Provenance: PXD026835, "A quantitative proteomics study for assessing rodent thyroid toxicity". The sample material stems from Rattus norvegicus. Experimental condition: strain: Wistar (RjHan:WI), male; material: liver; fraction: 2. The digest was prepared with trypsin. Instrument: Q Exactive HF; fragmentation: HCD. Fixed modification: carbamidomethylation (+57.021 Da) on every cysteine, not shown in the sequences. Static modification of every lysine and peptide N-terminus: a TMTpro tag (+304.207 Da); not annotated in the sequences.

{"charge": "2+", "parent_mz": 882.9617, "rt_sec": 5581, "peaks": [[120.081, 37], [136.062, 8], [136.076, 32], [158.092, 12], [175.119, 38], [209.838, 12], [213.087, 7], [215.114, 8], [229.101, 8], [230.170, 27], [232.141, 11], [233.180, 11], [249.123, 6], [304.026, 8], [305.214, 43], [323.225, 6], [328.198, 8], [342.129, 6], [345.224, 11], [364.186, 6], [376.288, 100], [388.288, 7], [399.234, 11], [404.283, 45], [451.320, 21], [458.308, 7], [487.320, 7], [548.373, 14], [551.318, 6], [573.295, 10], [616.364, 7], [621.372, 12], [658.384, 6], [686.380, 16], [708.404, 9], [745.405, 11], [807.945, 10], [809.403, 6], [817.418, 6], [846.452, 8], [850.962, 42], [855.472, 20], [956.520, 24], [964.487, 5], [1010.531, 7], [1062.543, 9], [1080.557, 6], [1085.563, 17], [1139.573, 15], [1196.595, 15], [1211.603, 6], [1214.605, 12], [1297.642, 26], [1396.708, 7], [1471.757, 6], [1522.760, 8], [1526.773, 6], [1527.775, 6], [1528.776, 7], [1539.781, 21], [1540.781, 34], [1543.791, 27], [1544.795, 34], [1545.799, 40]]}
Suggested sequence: VM[Oxidation]EETFSYLLGR
Assignment confidence: very high
Error: -0.0 ppm
Intensity explained: 58%
Observed mass: 1763.909 Da
Stretches of unproven order: none
Matched peaks:
immonium F 120.081
immonium Y 136.076
y1-NH3 158.092
y1 175.119
y2-NH3 215.114
y2 232.141
internal TF 249.123
intact tag 305.214
y3-NH3 328.198
y3 345.224
internal SYL 364.186
a1 376.288
b1 404.283
y4 458.308
b2-CH4SO 487.320
b2 551.318
b3-CH4SO 616.364
y5 621.372
y6 708.404
b4-CH4SO 745.405
b4 809.403
b5-CH4SO 846.452
precursor-CH4SO²⁺ 850.962
y7 855.472
y8 956.520
b7-CH4SO 1080.557
y9 1085.563
y10-H2O 1196.595
y10 1214.605
y11-CH4SO 1297.642